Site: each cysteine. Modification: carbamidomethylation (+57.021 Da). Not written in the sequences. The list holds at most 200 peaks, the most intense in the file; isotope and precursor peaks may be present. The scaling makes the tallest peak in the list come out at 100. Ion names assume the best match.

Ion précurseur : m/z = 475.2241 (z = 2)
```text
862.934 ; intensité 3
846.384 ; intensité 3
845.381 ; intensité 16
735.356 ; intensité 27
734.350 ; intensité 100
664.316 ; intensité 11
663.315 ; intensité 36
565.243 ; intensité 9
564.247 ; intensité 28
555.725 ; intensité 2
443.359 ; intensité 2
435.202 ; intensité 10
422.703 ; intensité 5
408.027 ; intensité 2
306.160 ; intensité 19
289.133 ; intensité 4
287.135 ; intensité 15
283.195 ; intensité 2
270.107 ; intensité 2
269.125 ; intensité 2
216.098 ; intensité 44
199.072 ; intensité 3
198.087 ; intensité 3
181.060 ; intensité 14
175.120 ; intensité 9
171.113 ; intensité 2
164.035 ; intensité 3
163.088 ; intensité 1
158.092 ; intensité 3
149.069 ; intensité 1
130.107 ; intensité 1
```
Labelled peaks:
- y1 +R, 175.120
- y2 +M, 306.160
- y3 +E, 435.202
- y4 +E, 564.247
- y5 +V, 663.315
- y6 +A, 734.350
- b2 +SQ, 216.098
- b3 +A, 287.135
- y1-17, 158.092
- y2-17, 289.133
- y7-17, 845.381
- y7-18^2+, 422.703
- b2-18, 198.087
- b2-17, 199.072
- b3-18, 269.125
- b3-17, 270.107
- internal AV, 171.113
- y5 isotope, 664.316
- y6 isotope, 735.356
- y7-17 isotope, 846.384
Sequences that fit:
1. SQAVEEMR (confidence 99%)
Calculated monoisotopic mass: 948.4335 Da
Precursor mass error: +0.2 ppm
Share of listed intensity explained: 89%
Bonds covered: 6 of 7
Species: Homo sapiens
Observed mass: 948.434 Da

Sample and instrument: This sample is of Homo sapiens origin. Ion dissociation was performed by HCD.